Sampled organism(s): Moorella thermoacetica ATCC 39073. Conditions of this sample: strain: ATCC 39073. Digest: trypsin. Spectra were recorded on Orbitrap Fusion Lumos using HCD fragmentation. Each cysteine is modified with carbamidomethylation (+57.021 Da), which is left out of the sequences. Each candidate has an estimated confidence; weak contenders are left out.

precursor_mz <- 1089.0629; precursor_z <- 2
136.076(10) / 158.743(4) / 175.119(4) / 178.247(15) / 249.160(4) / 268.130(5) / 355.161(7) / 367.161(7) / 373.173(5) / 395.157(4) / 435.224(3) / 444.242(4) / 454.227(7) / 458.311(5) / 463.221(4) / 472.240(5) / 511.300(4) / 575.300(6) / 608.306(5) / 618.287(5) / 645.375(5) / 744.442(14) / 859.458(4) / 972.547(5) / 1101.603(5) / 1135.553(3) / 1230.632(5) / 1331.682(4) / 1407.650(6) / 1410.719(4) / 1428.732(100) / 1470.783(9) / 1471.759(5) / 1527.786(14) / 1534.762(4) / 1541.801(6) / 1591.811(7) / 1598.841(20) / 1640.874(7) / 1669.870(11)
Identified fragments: 175.12 [y1 +R] | 645.38 [y6] | 744.44 [y7 +V] | 859.46 [y8 +D] | 972.55 [y9 +I] | 1101.60 [y10 +E] | 1230.63 [y11 +E] | 1331.68 [y12 +T] | 1428.73 [y13 +P] | 1541.80 [y14 +L] | 1598.84 [y15 +G] | 1669.87 [y16 +A] | 395.16 [b4] | 1410.72 [y13-18] | 618.29 [b7-18] | 367.16 [a4] | 136.08 [immonium Y]
Assignment: SSGYLAGLPTEEIDVTQALGR
Conf.: 99%
Monoisotopic mass: 2176.1012 Da; Precursor mass error: +4.6 ppm; Backbone bonds with an ion: 13 of 20; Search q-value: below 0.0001; Neutral mass: 2176.111 Da; Residues whose order the peaks leave open: S1-Y4, T16-G20